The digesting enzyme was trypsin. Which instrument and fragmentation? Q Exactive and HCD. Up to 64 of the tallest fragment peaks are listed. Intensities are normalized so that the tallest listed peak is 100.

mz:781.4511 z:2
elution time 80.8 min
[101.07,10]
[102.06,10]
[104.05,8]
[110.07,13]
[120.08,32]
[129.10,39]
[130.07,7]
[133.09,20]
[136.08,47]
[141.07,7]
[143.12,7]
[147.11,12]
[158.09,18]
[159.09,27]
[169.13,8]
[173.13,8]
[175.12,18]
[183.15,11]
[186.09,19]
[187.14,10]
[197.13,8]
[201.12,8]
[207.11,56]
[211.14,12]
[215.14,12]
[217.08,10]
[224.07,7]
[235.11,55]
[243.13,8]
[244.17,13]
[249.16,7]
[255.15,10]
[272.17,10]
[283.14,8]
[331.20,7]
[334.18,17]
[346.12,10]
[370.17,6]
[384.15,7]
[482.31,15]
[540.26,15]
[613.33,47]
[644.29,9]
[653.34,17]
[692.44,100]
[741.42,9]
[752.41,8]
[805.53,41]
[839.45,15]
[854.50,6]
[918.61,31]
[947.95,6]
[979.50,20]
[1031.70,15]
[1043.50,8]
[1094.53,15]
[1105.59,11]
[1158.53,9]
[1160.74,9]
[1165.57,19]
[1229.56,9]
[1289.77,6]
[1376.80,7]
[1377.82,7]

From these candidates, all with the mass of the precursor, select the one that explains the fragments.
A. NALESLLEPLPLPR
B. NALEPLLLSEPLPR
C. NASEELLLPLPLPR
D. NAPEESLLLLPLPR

Pick C, NASEELLLPLPLPR.

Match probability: 99%
Peak identities:
- 175.12: y1
- 272.17: y2
- 482.31: y4
- 692.44: y6
- 805.53: y7
- 918.61: y8
- 1031.70: y9
- 1160.74: y10
- 1289.77: y11
- 1376.80: y12
- 186.09: b2
- 644.29: b6
- 255.15: y2-NH3
- 384.15: b4-H2O
- 158.09: a2
- 346.12: int SEE
- 102.06: E immonium